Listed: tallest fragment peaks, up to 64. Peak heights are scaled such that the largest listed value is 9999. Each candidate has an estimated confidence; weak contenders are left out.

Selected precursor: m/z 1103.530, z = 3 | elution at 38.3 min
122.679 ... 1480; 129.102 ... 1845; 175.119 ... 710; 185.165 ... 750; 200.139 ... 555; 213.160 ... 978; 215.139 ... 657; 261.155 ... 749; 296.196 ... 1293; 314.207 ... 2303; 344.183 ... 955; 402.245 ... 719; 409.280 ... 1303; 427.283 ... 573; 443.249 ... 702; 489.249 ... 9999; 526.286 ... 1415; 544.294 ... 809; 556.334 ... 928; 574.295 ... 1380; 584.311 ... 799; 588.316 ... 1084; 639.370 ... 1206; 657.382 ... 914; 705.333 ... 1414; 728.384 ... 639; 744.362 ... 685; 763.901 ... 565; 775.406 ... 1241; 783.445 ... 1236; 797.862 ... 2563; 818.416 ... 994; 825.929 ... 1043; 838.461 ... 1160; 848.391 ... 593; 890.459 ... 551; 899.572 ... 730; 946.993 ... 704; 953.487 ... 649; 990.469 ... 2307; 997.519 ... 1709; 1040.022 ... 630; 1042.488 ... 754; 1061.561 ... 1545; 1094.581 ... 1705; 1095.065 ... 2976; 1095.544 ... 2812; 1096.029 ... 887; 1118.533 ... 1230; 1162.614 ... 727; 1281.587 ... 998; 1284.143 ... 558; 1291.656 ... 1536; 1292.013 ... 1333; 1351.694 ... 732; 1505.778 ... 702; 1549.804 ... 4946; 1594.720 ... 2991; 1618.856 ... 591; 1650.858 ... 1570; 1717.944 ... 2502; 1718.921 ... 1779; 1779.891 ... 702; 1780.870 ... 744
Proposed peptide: AKPIMLEPIM(ox)SVEASTPTDYQGDIMGDLNR (90%)
Modified residues: oxidation on M10; Elemental formula: C141H230N36O49S3; Monoisotopic mass: 3307.5775 Da; Share of listed intensity explained: 23%; Bonds covered: 14 of 29; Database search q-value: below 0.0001; Source protein: Elongation factor G (fusA, B2UMU2); Protein positions: 619-648; Taxon: Akkermansia muciniphila
Peak annotations: 175.119 y1 | 402.245 y3 | 574.295 y5 | 705.333 y6 | 818.416 y7 | 990.469 y9 | 1118.533 y10 | 1281.587 y11 | 1594.720 y14 | 797.862 y14++ | 848.391 y15++ | 200.139 b2 | 783.445 b7 | 728.384 b13++ | 763.901 b14++ | 1096.029 b20++ | 584.311 PIMLE internal
Probably co-isolated: VITIETPTGELVDHLVPMNK, charge 2, m/z 1103.59; its peaks: 213.160 b2 | 261.155 y2 | 314.207 b3 | 489.249 y4 | 556.334 b5 | 588.316 y5 | 657.382 b6 | 838.461 y7 | 953.487 y8 | 1505.778 b14 | 1549.804 y14 | 1650.858 y15 | 1717.944 b16 | 1779.891 y16

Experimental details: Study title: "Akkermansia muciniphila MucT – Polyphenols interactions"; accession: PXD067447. Biological source: Akkermansia muciniphila ATCC BAA-835. Sample details: strain: MucT (ATCC BAA-835); material: cells; medium: basal medium; treatment: vehicle control; time: 21 h. The sample was digested using trypsin. Peptides were fragmented with HCD and the spectra were recorded on Orbitrap Exploris 480.